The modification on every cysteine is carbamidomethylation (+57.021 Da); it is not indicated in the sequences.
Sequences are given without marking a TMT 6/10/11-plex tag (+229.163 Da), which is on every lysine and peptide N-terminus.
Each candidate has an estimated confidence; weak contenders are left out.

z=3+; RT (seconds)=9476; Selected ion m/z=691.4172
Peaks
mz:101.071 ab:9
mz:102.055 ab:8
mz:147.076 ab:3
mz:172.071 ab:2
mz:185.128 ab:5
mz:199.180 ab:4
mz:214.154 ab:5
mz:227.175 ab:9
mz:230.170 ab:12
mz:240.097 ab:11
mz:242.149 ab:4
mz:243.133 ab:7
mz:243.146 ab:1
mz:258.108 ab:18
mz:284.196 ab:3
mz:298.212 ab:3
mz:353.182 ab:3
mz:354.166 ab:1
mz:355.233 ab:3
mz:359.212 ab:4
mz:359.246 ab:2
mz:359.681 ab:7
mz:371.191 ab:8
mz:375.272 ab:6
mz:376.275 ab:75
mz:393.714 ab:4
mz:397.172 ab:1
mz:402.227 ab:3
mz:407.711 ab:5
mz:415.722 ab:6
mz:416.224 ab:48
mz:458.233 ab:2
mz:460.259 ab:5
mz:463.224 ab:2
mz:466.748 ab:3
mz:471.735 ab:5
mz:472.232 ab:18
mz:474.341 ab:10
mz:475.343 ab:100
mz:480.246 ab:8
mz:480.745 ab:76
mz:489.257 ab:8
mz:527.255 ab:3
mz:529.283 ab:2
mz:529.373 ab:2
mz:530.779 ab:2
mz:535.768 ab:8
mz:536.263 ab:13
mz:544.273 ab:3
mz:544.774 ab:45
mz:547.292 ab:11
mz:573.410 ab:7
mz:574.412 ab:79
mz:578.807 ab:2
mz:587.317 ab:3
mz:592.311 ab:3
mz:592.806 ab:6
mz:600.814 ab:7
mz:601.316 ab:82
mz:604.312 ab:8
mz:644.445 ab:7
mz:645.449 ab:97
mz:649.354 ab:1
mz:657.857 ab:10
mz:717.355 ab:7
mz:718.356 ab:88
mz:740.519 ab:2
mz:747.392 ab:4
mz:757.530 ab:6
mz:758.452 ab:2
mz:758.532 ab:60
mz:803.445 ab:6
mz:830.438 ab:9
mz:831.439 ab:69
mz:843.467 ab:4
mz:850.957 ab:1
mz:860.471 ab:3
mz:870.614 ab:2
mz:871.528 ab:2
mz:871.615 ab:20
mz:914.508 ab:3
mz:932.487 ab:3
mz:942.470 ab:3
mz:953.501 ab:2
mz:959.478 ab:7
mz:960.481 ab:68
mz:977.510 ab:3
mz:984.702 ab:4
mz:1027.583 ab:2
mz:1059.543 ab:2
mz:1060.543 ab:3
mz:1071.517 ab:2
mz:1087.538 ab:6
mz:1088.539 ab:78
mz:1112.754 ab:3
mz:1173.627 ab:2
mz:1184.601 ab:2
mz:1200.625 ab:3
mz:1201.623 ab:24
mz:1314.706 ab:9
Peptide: ETSGNLEQLLLAVVK
Confidence in the match: 99%
Calculated mass: 2071.2295 Da
Error: +0.2 ppm
Matched intensity: 66%
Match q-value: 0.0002
Protein: Annexin (ANXA5, A0ABI7XV86)
Protein positions: 230-244
Measured neutral mass: 2071.230 Da
Peaks accounted for: immonium Q at 101.07 | immonium E at 102.06 | internal-GN at 172.07 | internal-LA at 185.13 | internal-LL-CO at 199.18 | internal-QL-CO at 214.15 | internal-LL at 227.18 | cleaved tag at 230.17 | internal-EQ-H2O at 240.10 | internal-QL at 242.15 | internal-LE at 243.13 | internal-EQ at 258.11 | internal-LAV at 284.20 | internal-LLA at 298.21 | internal-LEQ-H2O at 353.18 | internal-QLL at 355.23 | b1 at 359.21 | y1-NH3 at 359.25 | internal-LEQ at 371.19 | y1 at 376.28 | b2 at 460.26 | y2 at 475.34 | b3-H2O at 529.28 | b3 at 547.29 | y3 at 574.41 | b4 at 604.31 | y4 at 645.45 | b5 at 718.36 | y5 at 758.53 | a6 at 803.45 | b6 at 831.44 | y6 at 871.62 | a7 at 932.49 | b7-H2O at 942.47 | b7 at 960.48 | y7 at 984.70 | a8 at 1060.54 | b8-NH3 at 1071.52 | b8 at 1088.54 | y8 at 1112.75 | a9 at 1173.63 | b9-NH3 at 1184.60 | b9 at 1201.62 | b10 at 1314.71

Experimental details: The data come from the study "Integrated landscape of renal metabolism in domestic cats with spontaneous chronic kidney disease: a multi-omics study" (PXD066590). The sample under study is from Felis catus. The sample: material: kidney medulla. Digest: trypsin. Mass spectrometer: Orbitrap Fusion Lumos.